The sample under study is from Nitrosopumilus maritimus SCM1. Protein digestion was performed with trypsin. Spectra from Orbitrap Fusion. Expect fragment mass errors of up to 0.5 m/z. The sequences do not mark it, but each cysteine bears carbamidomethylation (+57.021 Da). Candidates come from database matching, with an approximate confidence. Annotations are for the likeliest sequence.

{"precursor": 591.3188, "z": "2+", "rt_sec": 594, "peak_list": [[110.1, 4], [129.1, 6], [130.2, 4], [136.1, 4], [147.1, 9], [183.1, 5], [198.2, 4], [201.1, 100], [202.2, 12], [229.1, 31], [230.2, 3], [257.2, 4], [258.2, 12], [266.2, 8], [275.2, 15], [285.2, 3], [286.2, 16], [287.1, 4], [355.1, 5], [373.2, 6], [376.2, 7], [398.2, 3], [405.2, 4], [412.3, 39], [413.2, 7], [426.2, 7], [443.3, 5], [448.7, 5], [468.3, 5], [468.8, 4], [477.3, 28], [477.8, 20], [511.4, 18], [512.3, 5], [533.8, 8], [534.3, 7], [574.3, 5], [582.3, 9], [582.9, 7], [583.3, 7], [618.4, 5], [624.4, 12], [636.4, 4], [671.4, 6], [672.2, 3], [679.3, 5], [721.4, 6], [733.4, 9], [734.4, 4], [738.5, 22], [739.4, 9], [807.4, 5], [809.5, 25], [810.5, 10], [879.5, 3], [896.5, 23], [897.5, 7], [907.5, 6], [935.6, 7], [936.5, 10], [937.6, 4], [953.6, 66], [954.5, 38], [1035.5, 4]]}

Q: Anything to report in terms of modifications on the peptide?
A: None to report.

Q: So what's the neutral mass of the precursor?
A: Mass (neutral) 1180.623 Da, computed as (m/z − 1.00728) × 2.

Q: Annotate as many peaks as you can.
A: 147.1: y1+; 275.2: y2+; 412.3: y3+; 511.4: y4+; 624.4: y5+; 738.5: y6+; 809.5: y7+; 896.5: y8+; 953.6: y9+; 477.3: y9++; 533.8: y10++; 229.1: b2+; 286.2: b3+; 373.2: b4+; 671.4: b7+; 907.5: b9+; 1035.5: b10+; 257.2: y2-H2O+; 721.4: y6-NH3+; 935.6: y9-H2O+; 936.5: y9-NH3+; 355.1: b4-H2O+; 426.2: b5-H2O+; 201.1: a2+; 258.2: a3+ or y2-NH3+; 582.3: parent-H2O++; 110.1: immonium H; 413.2: y3+ iso1; 512.3: y4+ iso1; 739.4: y6+ iso1; 810.5: y7+ iso1; 897.5: y8+ iso1; 937.6: y9-NH3+ iso1; 954.5: y9+ iso1

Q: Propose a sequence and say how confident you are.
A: DLGSANLVHQK - 0.99

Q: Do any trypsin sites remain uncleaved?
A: Zero missed sites.